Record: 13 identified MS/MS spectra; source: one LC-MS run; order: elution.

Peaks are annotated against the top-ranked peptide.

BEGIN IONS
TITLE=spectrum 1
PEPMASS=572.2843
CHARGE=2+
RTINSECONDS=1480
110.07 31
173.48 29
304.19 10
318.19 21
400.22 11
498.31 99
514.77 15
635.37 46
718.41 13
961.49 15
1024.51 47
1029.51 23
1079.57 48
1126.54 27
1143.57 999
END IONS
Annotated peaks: b4 (498.31) | b5 (635.37) | b5²⁺ (318.19) | b8 (1024.51) | Imm-H (110.07)
Putative peptide: RLLDHM(ox)QNT
Assignment confidence: highly likely
Chemical formula: C46H78N16O16S | Mass error: +3.3 ppm | Share of listed intensity explained: 17%

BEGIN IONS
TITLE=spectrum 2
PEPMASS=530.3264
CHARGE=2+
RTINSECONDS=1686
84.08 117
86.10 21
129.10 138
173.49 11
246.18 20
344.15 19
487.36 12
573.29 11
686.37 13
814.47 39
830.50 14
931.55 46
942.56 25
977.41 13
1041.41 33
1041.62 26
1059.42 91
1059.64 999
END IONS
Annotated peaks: y2 (246.18) | y4 (487.36) | y7 (830.50) | y8 (931.55) | b5 (573.29) | b6 (686.37) | b7 (814.47) | b8 (942.56) | precursor (1059.64) | Imm-K-NH3 (84.08) | Imm-L/I (86.10)
Putative peptide: KTIDDLKKV
Assignment confidence: highly likely
Chemical formula: C47H86N12O15 | Mass error: +4.4 ppm | Share of listed intensity explained: 80%

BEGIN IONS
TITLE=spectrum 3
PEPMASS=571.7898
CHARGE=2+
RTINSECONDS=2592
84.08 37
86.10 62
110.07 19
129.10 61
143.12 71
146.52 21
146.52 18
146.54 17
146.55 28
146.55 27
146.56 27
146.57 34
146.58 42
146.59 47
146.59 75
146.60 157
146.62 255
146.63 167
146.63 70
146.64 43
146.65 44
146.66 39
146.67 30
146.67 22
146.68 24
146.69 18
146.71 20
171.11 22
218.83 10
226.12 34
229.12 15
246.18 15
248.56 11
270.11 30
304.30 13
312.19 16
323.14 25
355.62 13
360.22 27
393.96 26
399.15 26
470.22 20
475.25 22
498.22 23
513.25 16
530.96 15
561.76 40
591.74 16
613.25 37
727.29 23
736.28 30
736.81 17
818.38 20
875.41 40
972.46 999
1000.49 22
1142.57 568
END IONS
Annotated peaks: y2 (246.18) | y3 (360.22) | y4 (475.25) | y7 (818.38) | y8 (875.41) | y9 (972.46) | b2 (171.11) | b10²⁺ (513.25) | a2 (143.12) | precursor (1142.57) | int. PGD (270.11) | int. PGDE (399.15) | int. PGDEV (498.22) | int. PGDEVD (613.25) | Imm-K-NH3 (84.08) | Imm-L/I (86.10)
Putative peptide: GLPGDEVDNKV
Assignment confidence: almost certain
Chemical formula: C48H79N13O19 | Mass error: +3.1 ppm | Share of listed intensity explained: 55%

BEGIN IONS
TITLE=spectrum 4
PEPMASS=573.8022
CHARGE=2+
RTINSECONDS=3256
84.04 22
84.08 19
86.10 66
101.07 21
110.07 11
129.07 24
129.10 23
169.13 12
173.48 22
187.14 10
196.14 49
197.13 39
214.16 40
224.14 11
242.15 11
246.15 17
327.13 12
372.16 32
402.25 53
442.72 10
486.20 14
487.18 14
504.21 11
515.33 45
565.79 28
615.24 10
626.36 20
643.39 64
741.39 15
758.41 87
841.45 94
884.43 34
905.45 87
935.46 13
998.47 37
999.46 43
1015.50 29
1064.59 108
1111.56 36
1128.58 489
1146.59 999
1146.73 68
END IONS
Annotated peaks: y2 (246.15) | y3 (402.25) | y4 (515.33) | y5 (643.39) | y6 (758.41) | y7 (905.45) | b2 (242.15) | b4 (504.21) | b8 (1015.50) | y5-NH3 (626.36) | y6-NH3 (741.39) | y7-CH4SO (841.45) | b2-H2O (224.14) | b3-NH3 (372.16) | b4-H2O (486.20) | b4-NH3 (487.18) | b5-NH3 (615.24) | b7-NH3 (884.43) | b7-NH3²⁺ (442.72) | b8-NH3 (998.47) | a1 (101.07) | a2 (214.16) | precursor (1146.59) | Imm-Q-NH3 (84.04) | Imm-L/I (86.10)
Putative peptide: QIM(ox)DQLRNL
Assignment confidence: almost certain
Chemical formula: C47H83N15O16S | Mass error: +3.1 ppm | Share of listed intensity explained: 65%

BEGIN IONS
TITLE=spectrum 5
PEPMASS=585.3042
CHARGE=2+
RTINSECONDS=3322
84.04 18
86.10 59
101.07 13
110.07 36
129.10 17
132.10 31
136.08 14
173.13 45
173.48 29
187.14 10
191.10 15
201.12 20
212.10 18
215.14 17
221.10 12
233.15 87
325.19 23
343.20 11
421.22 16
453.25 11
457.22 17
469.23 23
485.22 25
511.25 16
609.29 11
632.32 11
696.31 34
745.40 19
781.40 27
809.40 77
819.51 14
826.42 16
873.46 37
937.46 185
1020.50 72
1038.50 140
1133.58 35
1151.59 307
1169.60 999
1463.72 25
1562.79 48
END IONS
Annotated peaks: y1 (132.10) | y2 (233.15) | b2 (201.12) | b4 (485.22) | b6 (696.31) | b7 (809.40) | b8 (937.46) | b8²⁺ (469.23) | b9 (1038.50) | y2-H2O (215.14) | y3-H2O (343.20) | b4-CH4SO (421.22) | b6-CH4SO (632.32) | b7-CH4SO (745.40) | b8-CH4SO (873.46) | b9-H2O (1020.50) | b9-NH3²⁺ (511.25) | a2 (173.13) | a4 (457.22) | a7 (781.40) | precursor (1169.60) | int. PNL (325.19) | int. PNLQ (453.25) | Imm-Q-NH3 (84.04) | Imm-L/I (86.10) | Imm-Q (101.07) | Imm-H (110.07)
Putative peptide: SLM(ox)HPNLQTL
Assignment confidence: almost certain
Chemical formula: C50H84N14O16S | Mass error: +2.4 ppm | Share of listed intensity explained: 78%

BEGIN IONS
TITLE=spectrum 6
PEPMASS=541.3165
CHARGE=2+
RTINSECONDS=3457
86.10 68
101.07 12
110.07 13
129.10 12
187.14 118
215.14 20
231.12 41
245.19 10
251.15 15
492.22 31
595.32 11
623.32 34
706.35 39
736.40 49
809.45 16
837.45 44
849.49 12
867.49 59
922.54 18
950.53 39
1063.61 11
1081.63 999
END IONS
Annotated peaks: y2 (245.19) | y7 (867.49) | b2 (215.14) | b7 (837.45) | b8 (950.53) | y7-H2O (849.49) | b6-H2O (706.35) | a2 (187.14) | a7 (809.45) | a8 (922.54) | precursor (1081.63) | Imm-L/I (86.10) | Imm-H (110.07)
Putative peptide: TLDEKHLLL
Assignment confidence: highly likely
Chemical formula: C49H84N12O15 | Mass error: +0.5 ppm | Share of listed intensity explained: 87%

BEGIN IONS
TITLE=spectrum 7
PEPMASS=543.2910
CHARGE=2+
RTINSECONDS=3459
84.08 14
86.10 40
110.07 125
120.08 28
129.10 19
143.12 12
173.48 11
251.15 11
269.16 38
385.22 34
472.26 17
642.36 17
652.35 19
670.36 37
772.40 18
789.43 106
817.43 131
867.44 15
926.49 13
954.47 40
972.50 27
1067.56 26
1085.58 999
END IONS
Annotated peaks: y2 (269.16) | b3 (385.22) | b4 (472.26) | b6 (670.36) | b7 (817.43) | y2-H2O (251.15) | b6-H2O (652.35) | a6 (642.36) | a7 (789.43) | precursor (1085.58) | Imm-L/I (86.10) | Imm-H (110.07) | Imm-F (120.08)
Putative peptide: RLDSPTFHL
Assignment confidence: almost certain
Chemical formula: C49H76N14O14 | Mass error: +0.8 ppm | Share of listed intensity explained: 89%

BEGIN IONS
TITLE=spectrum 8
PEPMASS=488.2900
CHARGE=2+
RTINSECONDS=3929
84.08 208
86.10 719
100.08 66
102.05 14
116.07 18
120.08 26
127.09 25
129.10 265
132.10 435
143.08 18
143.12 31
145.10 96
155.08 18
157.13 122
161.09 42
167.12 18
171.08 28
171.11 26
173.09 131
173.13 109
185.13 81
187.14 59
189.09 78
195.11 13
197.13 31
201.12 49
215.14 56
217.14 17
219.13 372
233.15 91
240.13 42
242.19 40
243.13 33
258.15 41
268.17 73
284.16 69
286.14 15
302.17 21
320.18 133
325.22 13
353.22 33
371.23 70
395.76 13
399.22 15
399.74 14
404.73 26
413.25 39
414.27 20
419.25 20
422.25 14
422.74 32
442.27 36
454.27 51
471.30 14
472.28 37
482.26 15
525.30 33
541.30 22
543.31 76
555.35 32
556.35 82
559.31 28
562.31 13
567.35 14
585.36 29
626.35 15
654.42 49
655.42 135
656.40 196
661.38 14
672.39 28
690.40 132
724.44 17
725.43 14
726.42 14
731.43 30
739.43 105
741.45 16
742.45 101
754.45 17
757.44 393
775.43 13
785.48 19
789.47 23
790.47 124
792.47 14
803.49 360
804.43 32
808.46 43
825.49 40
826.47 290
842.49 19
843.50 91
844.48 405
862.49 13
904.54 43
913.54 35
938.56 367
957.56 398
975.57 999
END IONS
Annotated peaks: y1 (132.10) | y2 (219.13) | y3 (320.18) | y5 (562.31) | y6 (690.40) | y7 (803.49) | y8 (904.54) | b2 (173.09) | b4 (414.27) | b5 (543.31) | b6 (656.40) | b7 (757.44) | b8 (844.48) | b8²⁺ (422.74) | y2-H2O (201.12) | y3-H2O (302.17) | y6-H2O (672.39) | y7-H2O (785.48) | b2-H2O (155.08) | b3-H2O (268.17) | b5-H2O (525.30) | b7-H2O (739.43) | b8-H2O (826.47) | a2 (145.10) | precursor (975.57) | int. TS-CO (161.09) | int. TS-H2O (171.08) | int. TL-CO (187.14) | int. TS (189.09) | int. TL-H2O (197.13) | int. TL (215.14) | int. KE-H2O (240.13) | int. LK (242.19) | int. EL (243.13) | int. KE (258.15) | int. LKE-H2O (353.22) | int. LKE (371.23) | int. TLKE (472.28) | Imm-K-NH3 (84.08) | Imm-L/I (86.10) | Imm-E (102.05)
Putative peptide: ATLKELTSL
Assignment confidence: almost certain
Chemical formula: C43H78N10O15 | Mass error: +0.7 ppm | Share of listed intensity explained: 66%

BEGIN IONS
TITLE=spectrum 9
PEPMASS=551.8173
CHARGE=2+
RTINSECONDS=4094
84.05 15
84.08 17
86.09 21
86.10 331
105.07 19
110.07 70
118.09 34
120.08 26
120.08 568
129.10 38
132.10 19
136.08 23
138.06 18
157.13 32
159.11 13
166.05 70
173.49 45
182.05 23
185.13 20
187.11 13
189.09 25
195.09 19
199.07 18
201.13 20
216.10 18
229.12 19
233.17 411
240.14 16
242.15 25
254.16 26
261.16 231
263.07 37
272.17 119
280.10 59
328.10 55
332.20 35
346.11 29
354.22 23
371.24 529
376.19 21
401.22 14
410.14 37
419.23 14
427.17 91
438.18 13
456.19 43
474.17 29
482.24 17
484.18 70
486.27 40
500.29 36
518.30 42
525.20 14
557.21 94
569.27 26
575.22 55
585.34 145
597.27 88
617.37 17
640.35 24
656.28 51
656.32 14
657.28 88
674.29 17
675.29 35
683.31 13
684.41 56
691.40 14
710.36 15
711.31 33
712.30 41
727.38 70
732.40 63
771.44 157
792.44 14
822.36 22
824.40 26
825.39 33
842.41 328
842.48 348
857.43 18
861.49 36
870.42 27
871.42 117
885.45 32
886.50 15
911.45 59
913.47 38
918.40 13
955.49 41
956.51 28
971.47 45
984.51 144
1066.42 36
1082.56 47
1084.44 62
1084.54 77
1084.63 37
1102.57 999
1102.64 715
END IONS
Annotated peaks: y1 (118.09) | y3 (371.24) | y4 (486.27) | y5 (585.34) | y6 (684.41) | y7 (771.44) | y8 (842.48) | b2 (261.16) | b3 (332.20) | b4 (419.23) | b5 (518.30) | b6 (617.37) | b7 (732.40) | y3-NH3 (354.22) | b4-H2O (401.22) | b5-H2O (500.29) | a2 (233.17) | precursor (1102.64) | Imm-L/I (86.10) | Imm-F (120.08)
Putative peptide: FLASVVDPRV
Assignment confidence: almost certain
Chemical formula: C51H83N13O14 | Mass error: +1.6 ppm | Share of listed intensity explained: 47%

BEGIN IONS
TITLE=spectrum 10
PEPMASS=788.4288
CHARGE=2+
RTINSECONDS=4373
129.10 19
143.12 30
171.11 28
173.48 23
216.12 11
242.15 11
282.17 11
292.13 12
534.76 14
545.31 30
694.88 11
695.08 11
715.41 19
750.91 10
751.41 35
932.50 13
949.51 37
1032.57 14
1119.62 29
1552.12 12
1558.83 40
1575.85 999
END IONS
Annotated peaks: y5 (545.31) | y7 (715.41) | y9 (949.51) | y11 (1119.62) | b2 (171.11) | b3 (242.15) | b15²⁺ (750.91) | y15-NH3²⁺ (751.41) | a2 (143.12) | precursor (1575.85)
Putative peptide: GLASQGISFGIKNNLG
Assignment confidence: highly likely
Chemical formula: C69H114N20O22 | Mass error: +0.9 ppm | Share of listed intensity explained: 87%

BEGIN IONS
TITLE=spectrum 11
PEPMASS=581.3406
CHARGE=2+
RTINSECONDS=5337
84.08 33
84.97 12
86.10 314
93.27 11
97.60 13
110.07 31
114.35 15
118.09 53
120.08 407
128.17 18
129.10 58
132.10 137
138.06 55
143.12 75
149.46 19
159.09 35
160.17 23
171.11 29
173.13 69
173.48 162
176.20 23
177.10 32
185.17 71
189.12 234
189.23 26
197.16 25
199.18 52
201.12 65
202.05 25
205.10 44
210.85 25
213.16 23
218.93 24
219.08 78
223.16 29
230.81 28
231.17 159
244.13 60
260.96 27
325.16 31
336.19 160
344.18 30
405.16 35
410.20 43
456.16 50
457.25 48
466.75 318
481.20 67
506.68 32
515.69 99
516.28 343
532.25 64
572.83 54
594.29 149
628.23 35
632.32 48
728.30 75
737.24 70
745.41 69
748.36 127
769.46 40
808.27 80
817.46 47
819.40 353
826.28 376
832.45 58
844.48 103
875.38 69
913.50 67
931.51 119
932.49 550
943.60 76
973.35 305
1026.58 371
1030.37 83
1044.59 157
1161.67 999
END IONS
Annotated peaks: y1 (118.09) | y2 (231.17) | y8 (943.60) | b2 (219.08) | b3 (405.16) | b5 (632.32) | b6 (745.41) | b7 (844.48) | b8 (931.51) | b9 (1044.59) | y2-H2O (213.16) | b8-H2O (913.50) | b8-H2O²⁺ (457.25) | b9-H2O (1026.58) | precursor-NH3²⁺ (572.83) | precursor (1161.67) | Imm-K-NH3 (84.08) | Imm-L/I (86.10) | Imm-W (159.09)
Putative peptide: AM(ox)WKVIVSLV
Assignment confidence: almost certain
Chemical formula: C55H92N12O13S | Mass error: +3.3 ppm | Share of listed intensity explained: 34%

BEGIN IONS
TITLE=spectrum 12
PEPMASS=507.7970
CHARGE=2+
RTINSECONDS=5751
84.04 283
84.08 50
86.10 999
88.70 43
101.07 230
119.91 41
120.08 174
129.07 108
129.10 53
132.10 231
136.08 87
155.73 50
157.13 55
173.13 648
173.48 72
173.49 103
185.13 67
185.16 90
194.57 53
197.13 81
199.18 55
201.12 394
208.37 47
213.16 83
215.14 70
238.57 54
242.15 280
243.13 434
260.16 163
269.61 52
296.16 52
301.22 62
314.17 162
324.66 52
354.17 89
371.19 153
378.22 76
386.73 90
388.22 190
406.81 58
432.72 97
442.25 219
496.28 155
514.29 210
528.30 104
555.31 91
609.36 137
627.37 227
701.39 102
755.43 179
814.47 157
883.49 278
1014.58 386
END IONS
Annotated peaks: y1 (132.10) | y2 (260.16) | y3 (388.22) | y6 (701.39) | y7 (814.47) | b2 (201.12) | b5 (514.29) | b6 (627.37) | b7 (755.43) | b8 (883.49) | y2-H2O (242.15) | y2-NH3 (243.13) | y3-NH3 (371.19) | y5-NH3 (555.31) | b5-H2O (496.28) | b6-H2O (609.36) | a2 (173.13) | precursor (1014.58) | int. AL-CO (157.13) | int. AL (185.13) | int. VL-CO (185.16) | int. VL (213.16) | int. LEA-H2O (296.16) | int. LEA (314.17) | Imm-E-H2O (84.04) | Imm-L/I (86.10) | Imm-Q (101.07)
Putative peptide: TVLEALQQL
Assignment confidence: almost certain
Chemical formula: C45H79N11O15 | Mass error: +3.7 ppm | Share of listed intensity explained: 76%

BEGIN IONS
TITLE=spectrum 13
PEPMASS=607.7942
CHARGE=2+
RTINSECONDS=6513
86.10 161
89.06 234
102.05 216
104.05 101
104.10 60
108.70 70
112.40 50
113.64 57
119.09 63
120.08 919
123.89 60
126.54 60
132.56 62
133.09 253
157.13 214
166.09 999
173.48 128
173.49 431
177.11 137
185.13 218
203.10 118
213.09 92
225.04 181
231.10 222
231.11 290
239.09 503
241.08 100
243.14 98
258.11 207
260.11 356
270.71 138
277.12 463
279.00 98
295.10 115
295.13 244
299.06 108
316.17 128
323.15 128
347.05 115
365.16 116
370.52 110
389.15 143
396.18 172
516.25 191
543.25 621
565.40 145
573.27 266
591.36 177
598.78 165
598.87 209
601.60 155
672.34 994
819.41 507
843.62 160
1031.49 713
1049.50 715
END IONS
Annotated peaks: y1 (166.09) | y2 (295.13) | y3 (396.18) | y4 (543.25) | b2 (185.13) | b3 (316.17) | b5 (573.27) | b6 (672.34) | b7 (819.41) | b9 (1049.50) | y2-H2O (277.12) | b9-H2O (1031.49) | a2 (157.13) | precursor-H2O²⁺ (598.78) | int. TE-CO (203.10) | int. TE-H2O (213.09) | int. TE (231.10) | int. QE (258.11) | int. MQ (260.11) | int. MQE (389.15) | Imm-L/I (86.10) | Imm-E (102.05) | Imm-M (104.05) | Imm-F (120.08)
Putative peptide: ALMQEVFTEF
Assignment confidence: almost certain
Chemical formula: C56H83N11O17S | Mass error: +4.1 ppm | Share of listed intensity explained: 65%

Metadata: The material is from Homo sapiens. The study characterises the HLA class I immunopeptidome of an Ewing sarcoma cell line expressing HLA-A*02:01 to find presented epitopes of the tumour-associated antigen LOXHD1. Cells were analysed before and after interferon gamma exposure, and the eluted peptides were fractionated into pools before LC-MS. The sample: run type: fraction series; strain: SK-N-MC expressing HLA-A*02:01; material: cells; health: Ewing sarcoma; treatment: untreated; extract: HLA class I peptides (bb7.2 immunoprecipitation); fraction: 3. Take into account that no protease digestion was applied to these peptides. Spectra were acquired on Orbitrap Fusion.